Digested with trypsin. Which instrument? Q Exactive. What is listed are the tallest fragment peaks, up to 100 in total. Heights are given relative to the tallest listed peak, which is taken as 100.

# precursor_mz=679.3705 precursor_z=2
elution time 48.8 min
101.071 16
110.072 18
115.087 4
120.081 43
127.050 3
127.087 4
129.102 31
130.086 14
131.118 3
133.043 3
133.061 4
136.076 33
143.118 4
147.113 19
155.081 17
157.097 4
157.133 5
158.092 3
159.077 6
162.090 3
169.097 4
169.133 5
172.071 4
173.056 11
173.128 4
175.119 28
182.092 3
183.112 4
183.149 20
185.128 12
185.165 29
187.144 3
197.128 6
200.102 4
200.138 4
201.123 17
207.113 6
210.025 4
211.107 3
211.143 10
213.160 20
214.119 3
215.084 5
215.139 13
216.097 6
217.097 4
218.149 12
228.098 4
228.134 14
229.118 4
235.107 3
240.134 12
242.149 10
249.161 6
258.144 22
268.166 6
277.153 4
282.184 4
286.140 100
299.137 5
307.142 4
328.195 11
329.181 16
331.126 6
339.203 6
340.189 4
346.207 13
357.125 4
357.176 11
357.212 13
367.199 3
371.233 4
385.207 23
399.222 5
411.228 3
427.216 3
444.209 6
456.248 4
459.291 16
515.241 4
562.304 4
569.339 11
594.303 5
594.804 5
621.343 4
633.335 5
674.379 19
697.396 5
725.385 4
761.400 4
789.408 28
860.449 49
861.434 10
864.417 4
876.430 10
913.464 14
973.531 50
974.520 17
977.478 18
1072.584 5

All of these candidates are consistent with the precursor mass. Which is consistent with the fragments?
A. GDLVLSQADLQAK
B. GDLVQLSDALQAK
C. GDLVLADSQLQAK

Candidate C, GDLVLADSQLQAK. Count of matched b and y ions: 10 for A, 9 for B and 12 for C.

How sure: almost certain
Peak annotations: imm Q at 101.071; y1-H2O+ at 129.102; y1-NH3+ at 130.086; y1+ at 147.113; b2+ at 173.056; y2-H2O+ at 200.138; y2-NH3+ at 201.123; y2+ at 218.149; a3+ at 258.144; b3+ at 286.140; y3-H2O+ at 328.195; y3-NH3+ at 329.181; internal DSQ at 331.126; y3+ at 346.207; a4+ at 357.212; b4-H2O+ at 367.199; b4+ at 385.207; internal VLAD at 399.222; internal DSQL at 444.209; y4+ at 459.291; y6+ at 674.379; y7+ at 789.408; y8+ at 860.449; y9+ at 973.531; y10+ at 1072.584